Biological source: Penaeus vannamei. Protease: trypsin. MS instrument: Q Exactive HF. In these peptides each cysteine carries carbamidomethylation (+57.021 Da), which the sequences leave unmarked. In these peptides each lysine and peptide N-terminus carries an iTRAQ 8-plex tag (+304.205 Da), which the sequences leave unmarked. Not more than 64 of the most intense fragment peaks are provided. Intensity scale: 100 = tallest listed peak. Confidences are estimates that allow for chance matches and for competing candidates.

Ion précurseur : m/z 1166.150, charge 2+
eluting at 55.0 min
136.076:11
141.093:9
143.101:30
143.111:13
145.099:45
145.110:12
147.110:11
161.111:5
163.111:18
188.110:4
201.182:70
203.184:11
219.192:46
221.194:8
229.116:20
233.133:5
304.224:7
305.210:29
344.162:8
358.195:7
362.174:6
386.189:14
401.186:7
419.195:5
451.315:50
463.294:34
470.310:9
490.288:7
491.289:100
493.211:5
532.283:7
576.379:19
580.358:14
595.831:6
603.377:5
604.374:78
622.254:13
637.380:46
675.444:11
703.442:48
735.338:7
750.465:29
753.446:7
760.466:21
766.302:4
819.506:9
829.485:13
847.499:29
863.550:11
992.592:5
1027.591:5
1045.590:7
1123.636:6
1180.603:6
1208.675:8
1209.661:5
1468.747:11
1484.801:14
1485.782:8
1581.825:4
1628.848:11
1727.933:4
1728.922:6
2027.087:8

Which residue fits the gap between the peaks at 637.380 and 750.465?
gap=113.085; residue=leucine or isoleucine (L/I); residue mass=113.084

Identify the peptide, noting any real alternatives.
- WLVGSPTYMEILGEK (99%)

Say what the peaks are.
Y immonium 136.076 | whole tag 305.210 | internal-PTY-H2O 344.162 | internal-PTY 362.174 | y1 451.315 | a1 463.294 | b1 491.289 | internal-PTYM 493.211 | a2 576.379 | y2 580.358 | b2 604.374 | internal-PTYME 622.254 | y3 637.380 | a3 675.444 | b3 703.442 | internal-PTYMEI 735.338 | y4 750.465 | b4 760.466 | a5 819.506 | b5-H2O 829.485 | b5 847.499 | y5 863.550 | y6 992.592 | b7-H2O 1027.591 | b7 1045.590 | y7 1123.636 | b8 1208.675 | b10 1468.747 | y10 1484.801 | b11 1581.825 | y12 1628.848 | y13 1727.933 | y13 iso1 1728.922

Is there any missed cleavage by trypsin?
No, none.

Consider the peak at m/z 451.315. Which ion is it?
The identity of the m/z 451.315 peak is y1: the last residue (K), charge 1+.

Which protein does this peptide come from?
Leucine rich repeat only protein 3 (A0A2R3SJZ5), residues 316 to 330.